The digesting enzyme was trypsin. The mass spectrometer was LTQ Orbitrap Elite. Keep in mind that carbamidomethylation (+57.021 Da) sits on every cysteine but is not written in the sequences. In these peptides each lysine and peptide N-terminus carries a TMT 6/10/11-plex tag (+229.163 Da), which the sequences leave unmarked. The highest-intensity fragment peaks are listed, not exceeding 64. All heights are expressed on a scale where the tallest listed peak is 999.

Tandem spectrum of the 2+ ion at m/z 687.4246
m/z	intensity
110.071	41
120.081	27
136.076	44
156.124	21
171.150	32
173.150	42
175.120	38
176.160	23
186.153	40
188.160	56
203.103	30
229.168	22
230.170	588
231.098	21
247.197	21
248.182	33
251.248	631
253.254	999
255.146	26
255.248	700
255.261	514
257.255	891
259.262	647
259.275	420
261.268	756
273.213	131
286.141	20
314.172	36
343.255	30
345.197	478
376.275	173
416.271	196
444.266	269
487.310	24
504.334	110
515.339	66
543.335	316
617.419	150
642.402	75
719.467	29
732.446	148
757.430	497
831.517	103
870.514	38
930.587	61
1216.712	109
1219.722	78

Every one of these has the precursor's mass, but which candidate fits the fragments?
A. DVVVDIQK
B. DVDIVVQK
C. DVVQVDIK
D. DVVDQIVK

A, which is DVVVDIQK. b and y ions matched to peaks: 12 for A, 7 for B, 7 for C and 7 for D.

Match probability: 99%
Assignments:
230.170 → intact tag
314.172 → int. VVD
345.197 → b1
376.275 → y1
416.271 → a2
444.266 → b2
487.310 → y2-NH3
504.334 → y2
543.335 → b3
617.419 → y3
642.402 → b4
732.446 → y4
757.430 → b5
831.517 → y5
870.514 → b6
930.587 → y6